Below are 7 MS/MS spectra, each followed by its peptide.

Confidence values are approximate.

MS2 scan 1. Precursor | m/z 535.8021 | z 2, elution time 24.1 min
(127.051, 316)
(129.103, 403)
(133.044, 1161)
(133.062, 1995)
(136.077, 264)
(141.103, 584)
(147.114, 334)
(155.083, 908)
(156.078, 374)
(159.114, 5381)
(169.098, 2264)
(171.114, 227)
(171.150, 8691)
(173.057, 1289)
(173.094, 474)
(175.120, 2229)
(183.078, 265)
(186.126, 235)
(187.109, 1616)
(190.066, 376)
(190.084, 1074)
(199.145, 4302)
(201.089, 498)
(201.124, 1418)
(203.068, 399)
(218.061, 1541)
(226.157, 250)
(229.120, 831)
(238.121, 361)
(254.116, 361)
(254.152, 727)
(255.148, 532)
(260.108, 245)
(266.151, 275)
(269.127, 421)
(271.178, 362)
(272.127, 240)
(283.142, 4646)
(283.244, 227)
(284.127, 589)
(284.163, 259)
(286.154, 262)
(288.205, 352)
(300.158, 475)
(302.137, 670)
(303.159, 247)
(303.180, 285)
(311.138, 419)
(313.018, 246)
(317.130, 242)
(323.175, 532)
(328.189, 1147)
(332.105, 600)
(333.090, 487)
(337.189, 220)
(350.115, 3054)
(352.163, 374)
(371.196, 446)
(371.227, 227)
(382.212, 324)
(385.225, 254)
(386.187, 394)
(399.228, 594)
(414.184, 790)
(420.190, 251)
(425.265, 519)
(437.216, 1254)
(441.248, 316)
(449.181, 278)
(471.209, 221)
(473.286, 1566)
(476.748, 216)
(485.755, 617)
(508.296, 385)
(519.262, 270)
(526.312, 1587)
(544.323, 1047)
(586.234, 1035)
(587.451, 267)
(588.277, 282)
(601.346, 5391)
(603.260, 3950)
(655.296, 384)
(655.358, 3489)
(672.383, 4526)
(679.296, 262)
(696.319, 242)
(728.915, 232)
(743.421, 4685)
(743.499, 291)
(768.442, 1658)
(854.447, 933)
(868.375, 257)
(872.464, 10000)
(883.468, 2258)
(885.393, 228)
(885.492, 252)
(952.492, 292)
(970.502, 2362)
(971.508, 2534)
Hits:
- VVEAAGAGLQR | 99%
Precursor error: +1.5 ppm | Organism: Trichoplusia ni
Assignments: internal GL at 171.114, a2 at 171.150, internal EA-CO at 173.094, y1 at 175.120, internal EA-H2O at 183.078, b2 at 199.145, internal EA at 201.089, internal VE-CO at 201.124, internal VE at 229.120, internal EAA-H2O at 254.116, internal EAA at 272.127, y2-NH3 at 286.154, internal VEA at 300.158, y2 at 303.180, b3 at 328.189, internal VEAA at 371.196, b4 at 399.228, y4 at 473.286, y5 at 544.323, y6 at 601.346, y7-NH3 at 655.358, y7 at 672.383, y8 at 743.421, y9-H2O at 854.447, y9 at 872.464

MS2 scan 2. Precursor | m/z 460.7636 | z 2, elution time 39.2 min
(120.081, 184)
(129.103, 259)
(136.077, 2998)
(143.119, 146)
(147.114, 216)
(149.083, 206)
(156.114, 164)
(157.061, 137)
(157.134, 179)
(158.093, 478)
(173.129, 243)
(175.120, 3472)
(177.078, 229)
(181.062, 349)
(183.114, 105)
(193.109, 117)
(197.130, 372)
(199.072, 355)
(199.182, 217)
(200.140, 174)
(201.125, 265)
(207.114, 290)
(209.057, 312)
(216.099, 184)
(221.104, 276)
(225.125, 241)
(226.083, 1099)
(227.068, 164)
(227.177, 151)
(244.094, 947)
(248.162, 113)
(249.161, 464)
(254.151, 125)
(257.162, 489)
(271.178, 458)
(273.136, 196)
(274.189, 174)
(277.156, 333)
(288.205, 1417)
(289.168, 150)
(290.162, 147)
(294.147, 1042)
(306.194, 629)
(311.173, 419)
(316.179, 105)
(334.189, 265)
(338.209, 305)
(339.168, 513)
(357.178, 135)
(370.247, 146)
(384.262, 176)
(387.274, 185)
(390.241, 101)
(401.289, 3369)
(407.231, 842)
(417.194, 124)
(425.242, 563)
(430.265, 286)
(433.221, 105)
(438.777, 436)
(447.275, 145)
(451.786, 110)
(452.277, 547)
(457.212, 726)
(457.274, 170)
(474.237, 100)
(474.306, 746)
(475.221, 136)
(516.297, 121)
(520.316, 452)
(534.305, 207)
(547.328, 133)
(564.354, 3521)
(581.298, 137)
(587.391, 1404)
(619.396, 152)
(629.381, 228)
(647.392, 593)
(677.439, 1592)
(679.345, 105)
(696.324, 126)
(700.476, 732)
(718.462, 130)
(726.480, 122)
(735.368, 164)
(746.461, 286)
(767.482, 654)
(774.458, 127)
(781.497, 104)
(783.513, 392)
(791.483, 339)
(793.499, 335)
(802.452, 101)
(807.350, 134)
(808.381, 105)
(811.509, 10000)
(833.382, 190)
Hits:
- ENLYIIR | 99%
Precursor error: -0.1 ppm | Organism: Trichoplusia ni
Assignments: imm. Y at 136.077, y1-NH3 at 158.093, y1 at 175.120, a2 at 216.099, b2-H2O at 226.083, b2-NH3 at 227.068, b2 at 244.094, y2-NH3 at 271.178, y2 at 288.205, b3-H2O at 339.168, b3 at 357.178, y3-NH3 at 384.262, internal LYI at 390.241, y3 at 401.289, y4-NH3 at 547.328, y4 at 564.354, y5 at 677.439, y6-NH3 at 774.458, y6 at 791.483

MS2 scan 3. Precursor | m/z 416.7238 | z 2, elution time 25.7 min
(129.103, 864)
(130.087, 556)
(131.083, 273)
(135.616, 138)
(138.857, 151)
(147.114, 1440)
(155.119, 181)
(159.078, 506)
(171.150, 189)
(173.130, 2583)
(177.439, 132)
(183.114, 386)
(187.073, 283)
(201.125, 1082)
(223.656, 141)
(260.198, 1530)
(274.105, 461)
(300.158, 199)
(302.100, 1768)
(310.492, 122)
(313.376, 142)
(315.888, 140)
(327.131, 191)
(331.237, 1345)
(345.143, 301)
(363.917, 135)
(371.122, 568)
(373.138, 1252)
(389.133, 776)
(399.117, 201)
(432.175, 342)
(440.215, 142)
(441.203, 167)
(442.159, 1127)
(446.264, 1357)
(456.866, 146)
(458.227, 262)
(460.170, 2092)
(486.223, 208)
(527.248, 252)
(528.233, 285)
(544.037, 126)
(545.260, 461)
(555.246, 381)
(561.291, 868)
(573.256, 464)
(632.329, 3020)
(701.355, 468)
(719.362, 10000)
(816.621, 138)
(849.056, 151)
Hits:
- ISADDALK | 99%
Precursor error: -0.9 ppm | Organism: Trichoplusia ni
Assignments: y1-H2O at 129.103, y1-NH3 at 130.087, internal SA-CO at 131.083, y1 at 147.114, internal SA at 159.078, a2 at 173.130, b2-H2O at 183.114, internal AD at 187.073, b2 at 201.125, y2 at 260.198, internal SAD at 274.105, internal DAL at 300.158, internal ADD at 302.100, y3 at 331.237, internal ADDA at 373.138, internal SADD at 389.133, y4 at 446.264, a6 at 545.260, b6-H2O at 555.246, y5 at 561.291, b6 at 573.256, y6 at 632.329, y7-H2O at 701.355, y7 at 719.362

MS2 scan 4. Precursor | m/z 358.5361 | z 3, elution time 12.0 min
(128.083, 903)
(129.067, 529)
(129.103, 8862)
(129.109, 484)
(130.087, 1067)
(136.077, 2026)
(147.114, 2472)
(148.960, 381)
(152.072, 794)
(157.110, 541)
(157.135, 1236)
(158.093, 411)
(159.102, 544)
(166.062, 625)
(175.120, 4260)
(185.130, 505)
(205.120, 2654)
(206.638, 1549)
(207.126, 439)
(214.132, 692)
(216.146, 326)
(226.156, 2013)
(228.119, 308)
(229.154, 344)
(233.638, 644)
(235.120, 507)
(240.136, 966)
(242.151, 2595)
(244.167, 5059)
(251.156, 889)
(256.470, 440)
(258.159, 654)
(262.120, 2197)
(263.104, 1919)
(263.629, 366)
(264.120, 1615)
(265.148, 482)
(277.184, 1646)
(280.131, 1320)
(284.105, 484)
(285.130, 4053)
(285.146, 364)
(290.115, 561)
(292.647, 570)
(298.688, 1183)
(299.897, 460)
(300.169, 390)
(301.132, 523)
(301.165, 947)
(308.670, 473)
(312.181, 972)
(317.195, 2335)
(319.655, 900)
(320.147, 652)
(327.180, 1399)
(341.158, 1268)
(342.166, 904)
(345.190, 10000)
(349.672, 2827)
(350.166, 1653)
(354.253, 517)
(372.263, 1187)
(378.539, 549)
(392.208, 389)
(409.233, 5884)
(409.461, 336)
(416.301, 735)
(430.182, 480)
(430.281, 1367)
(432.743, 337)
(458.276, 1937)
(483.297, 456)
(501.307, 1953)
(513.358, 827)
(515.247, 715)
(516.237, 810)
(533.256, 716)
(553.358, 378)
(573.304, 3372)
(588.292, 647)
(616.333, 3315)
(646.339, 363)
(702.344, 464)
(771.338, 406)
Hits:
- RTSIDEKPK | 99%
Precursor error: -1.1 ppm | Organism: Trichoplusia ni
Assignments: y1-H2O at 129.103, y1-NH3 at 130.087, y1 at 147.114, y2-H2O at 226.156, y4-H2O²⁺ at 242.151, y2 at 244.167, y4²⁺ at 251.156, b2 at 258.159, y5²⁺ at 308.670, a3 at 317.195, b3-H2O at 327.180, b3 at 345.190, y3-H2O at 354.253, y3 at 372.263, a4 at 430.281, b4 at 458.276, y4-H2O at 483.297, y4 at 501.307, b5 at 573.304, y5 at 616.333, b6 at 702.344

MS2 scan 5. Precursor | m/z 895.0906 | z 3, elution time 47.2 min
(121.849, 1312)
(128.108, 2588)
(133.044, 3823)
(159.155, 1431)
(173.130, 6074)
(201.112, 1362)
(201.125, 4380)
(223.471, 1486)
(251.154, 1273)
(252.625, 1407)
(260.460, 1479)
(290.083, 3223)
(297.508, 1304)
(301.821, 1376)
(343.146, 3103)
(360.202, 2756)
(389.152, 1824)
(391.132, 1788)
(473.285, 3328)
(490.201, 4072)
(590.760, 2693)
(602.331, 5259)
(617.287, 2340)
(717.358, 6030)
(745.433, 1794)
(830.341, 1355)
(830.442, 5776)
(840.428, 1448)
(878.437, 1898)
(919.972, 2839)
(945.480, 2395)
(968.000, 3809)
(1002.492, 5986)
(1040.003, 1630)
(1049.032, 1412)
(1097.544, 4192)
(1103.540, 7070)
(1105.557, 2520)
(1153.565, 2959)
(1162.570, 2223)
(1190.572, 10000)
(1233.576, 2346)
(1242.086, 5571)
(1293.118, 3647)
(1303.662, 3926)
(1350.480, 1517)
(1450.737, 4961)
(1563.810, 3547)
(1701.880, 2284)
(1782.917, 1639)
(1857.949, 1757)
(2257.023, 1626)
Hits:
- VTC[Carbamidomethyl]EVC[Carbamidomethyl]PHHLFLSTGDIDEIGAGR | 99%
Precursor error: -1.1 ppm | Organism: Trichoplusia ni
Assignments: imm. C(cam) at 133.044, a2 at 173.130, b2 at 201.125, internal HL at 251.154, internal C[Carbamidomethyl]E at 290.083, b3-H2O at 343.146, y4 at 360.202, internal C[Carbamidomethyl]EV at 389.152, internal TC[Carbamidomethyl]E at 391.132, y5 at 473.285, b4 at 490.201, y6 at 602.331, b10²⁺ at 617.287, y7 at 717.358, y8 at 830.442, y9 at 945.480, y18²⁺ at 968.000, y10 at 1002.492, y20²⁺ at 1097.544, y11 at 1103.540, y21-NH3²⁺ at 1153.565, y12 at 1190.572, y22-NH3²⁺ at 1233.576, y22²⁺ at 1242.086, y13 at 1303.662, y14 at 1450.737, y15 at 1563.810

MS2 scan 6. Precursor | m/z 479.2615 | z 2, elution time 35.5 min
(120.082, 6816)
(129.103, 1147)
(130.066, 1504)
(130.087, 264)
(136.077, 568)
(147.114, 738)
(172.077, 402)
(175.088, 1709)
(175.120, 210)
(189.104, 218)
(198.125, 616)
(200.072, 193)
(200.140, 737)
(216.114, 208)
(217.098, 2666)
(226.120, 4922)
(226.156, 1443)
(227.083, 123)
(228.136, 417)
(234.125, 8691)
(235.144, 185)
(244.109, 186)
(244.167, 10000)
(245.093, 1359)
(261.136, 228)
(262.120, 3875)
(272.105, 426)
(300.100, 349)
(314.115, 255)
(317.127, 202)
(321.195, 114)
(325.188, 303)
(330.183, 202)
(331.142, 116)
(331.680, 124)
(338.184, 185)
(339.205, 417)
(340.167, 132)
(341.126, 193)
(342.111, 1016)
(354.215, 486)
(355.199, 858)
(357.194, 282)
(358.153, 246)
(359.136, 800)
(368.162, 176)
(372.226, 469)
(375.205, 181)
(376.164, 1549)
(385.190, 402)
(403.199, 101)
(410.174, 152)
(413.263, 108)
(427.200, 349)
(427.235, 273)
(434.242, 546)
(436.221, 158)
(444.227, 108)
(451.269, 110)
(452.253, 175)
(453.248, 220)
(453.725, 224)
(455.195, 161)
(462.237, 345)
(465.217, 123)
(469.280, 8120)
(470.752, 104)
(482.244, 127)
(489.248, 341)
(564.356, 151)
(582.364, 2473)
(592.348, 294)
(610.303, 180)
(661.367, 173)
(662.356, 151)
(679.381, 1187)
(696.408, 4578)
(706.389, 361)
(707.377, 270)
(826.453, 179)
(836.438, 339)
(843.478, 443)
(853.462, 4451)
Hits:
- NFNLPQPK | 99%
Precursor error: +0.5 ppm | Organism: Trichoplusia ni
Assignments: imm. F at 120.082, y1-H2O at 129.103, y1-NH3 at 130.087, y1 at 147.114, internal PQ-CO at 198.125, internal NL-CO at 200.140, internal PQ at 226.120, y2-H2O at 226.156, internal NL at 228.136, a2 at 234.125, y4²⁺ at 235.144, b2-H2O at 244.109, y2 at 244.167, b2-NH3 at 245.093, b2 at 262.120, internal NLP at 325.188, internal LPQ at 339.205, y3-H2O at 354.215, y3-NH3 at 355.199, b3-H2O at 358.153, b3-NH3 at 359.136, y3 at 372.226, internal FNL at 375.205, b3 at 376.164, y4-H2O at 451.269, y4-NH3 at 452.253, internal NLPQ at 453.248, y4 at 469.280, precursor-NH3²⁺ at 470.752, b4 at 489.248, y5 at 582.364, y6-NH3 at 679.381, y6 at 696.408, y7-NH3 at 826.453, y7 at 843.478

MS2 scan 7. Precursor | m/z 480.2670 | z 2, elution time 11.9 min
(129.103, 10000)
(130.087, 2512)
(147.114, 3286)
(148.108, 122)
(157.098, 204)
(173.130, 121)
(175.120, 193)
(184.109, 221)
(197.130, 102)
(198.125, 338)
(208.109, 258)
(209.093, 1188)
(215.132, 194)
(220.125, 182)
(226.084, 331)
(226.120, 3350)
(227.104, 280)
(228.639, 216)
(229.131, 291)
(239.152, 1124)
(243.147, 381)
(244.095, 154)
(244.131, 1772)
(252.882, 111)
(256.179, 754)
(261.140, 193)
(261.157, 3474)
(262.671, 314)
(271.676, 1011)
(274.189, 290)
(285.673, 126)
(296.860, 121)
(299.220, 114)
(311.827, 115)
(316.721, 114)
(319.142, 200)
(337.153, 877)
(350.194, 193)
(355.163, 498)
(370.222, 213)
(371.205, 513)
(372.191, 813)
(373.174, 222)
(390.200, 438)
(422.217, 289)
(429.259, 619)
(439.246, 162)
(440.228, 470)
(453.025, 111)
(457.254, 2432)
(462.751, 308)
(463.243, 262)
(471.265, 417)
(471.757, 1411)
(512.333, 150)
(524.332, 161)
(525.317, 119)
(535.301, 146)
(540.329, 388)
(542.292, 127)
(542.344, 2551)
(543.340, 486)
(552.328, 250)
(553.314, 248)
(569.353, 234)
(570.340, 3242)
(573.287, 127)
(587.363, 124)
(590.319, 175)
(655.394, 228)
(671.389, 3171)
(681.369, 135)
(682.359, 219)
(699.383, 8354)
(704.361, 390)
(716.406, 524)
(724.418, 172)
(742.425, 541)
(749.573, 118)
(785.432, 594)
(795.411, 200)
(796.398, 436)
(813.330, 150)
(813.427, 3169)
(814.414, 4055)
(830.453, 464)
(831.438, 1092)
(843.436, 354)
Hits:
- VRNSIENK | 99%
Precursor error: -0.2 ppm | Organism: Trichoplusia ni
Assignments: y1-H2O at 129.103, y1-NH3 at 130.087, y1 at 147.114, b4-H2O²⁺ at 220.125, internal EN-H2O at 226.084, b4²⁺ at 229.131, b2-NH3 at 239.152, y2-H2O at 243.147, internal EN at 244.095, y2-NH3 at 244.131, b2 at 256.179, y2 at 261.157, b5²⁺ at 285.673, b6²⁺ at 350.194, b3 at 370.222, y3-H2O at 372.191, y3-NH3 at 373.174, y3 at 390.200, a4 at 429.259, b4-H2O at 439.246, b4-NH3 at 440.228, b4 at 457.254, precursor-H2O²⁺ at 471.265, precursor-NH3²⁺ at 471.757, a5 at 542.344, b5-H2O at 552.328, b5-NH3 at 553.314, b5 at 570.340, y5-NH3 at 573.287, y5 at 590.319, a6 at 671.389, b6-H2O at 681.369, b6-NH3 at 682.359, b6 at 699.383, y6 at 704.361, a7 at 785.432, b7-H2O at 795.411, b7-NH3 at 796.398, b7 at 813.427, y7-NH3 at 843.436

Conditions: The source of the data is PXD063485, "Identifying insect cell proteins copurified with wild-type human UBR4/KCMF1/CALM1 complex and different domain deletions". This one is from Trichoplusia ni. Peptides were generated by digestion with trypsin. MS/MS on Orbitrap Exploris 480, fragmentation by HCD.